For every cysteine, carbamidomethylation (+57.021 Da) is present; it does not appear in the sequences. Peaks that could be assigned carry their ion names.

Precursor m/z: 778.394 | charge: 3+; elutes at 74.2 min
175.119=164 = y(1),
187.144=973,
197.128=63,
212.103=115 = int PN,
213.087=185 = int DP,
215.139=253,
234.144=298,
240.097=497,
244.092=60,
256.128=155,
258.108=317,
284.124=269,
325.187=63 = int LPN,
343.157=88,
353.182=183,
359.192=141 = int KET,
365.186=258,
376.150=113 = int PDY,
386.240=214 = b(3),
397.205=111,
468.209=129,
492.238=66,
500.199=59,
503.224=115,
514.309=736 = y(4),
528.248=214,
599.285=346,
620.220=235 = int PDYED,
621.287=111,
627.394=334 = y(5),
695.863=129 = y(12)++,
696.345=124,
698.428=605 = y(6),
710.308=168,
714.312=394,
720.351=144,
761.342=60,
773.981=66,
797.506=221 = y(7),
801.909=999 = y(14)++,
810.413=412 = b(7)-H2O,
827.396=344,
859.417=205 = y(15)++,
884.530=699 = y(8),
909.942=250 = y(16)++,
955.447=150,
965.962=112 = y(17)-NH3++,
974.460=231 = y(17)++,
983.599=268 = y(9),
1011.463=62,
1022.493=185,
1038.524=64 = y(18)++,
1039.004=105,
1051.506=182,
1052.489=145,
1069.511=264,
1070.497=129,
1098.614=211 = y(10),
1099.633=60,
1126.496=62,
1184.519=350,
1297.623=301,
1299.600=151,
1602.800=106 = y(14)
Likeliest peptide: (+43.01)-TIKETDPDYEDVSVALPNKR (0.95)
Formula: C100H161N27O37
Monoisotopic mass: 2332.1547 Da
Precursor neutral mass: 2332.160 Da

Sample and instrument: The analysed material came from Homo sapiens. Conditions of this sample: strain: LoVo. The enzyme used for digestion was trypsin. Fragmentation was done with HCD.